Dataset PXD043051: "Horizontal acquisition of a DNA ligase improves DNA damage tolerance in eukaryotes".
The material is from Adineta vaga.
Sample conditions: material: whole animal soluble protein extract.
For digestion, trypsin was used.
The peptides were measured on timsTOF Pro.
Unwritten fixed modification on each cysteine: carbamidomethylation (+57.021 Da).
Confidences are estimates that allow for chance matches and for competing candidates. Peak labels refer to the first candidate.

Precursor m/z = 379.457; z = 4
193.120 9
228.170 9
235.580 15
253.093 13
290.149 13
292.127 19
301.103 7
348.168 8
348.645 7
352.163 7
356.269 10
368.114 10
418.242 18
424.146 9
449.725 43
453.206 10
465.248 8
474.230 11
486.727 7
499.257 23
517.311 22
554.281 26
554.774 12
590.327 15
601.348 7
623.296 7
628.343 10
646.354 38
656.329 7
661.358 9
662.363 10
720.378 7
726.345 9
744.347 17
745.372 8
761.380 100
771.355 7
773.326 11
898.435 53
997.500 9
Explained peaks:
290.149  y2 +DR
418.242  y3 +K
517.311  y4 +V
646.354  y5 +E
761.380  y6 +D
898.435  y7 +H
449.725  y7^2
997.500  y8 +V
499.257  y8^2
628.343  y5-H2O
744.347  y6-NH3
554.281  y9-H2O^2
554.774  y9-NH3^2
228.170  internal VK
253.093  internal HD
292.127  internal YQ
352.163  internal VHD
First choice: IIYQVHDEVKDR
Posterior probability: 99%
PTMs: none
Elemental formula: C67H107N19O21
Theoretical neutral mass: 1513.7889 Da
Bonds covered: 7 of 11
Neutral mass: 1513.799 Da
Order taken from the database: I1-Q4, D11-R12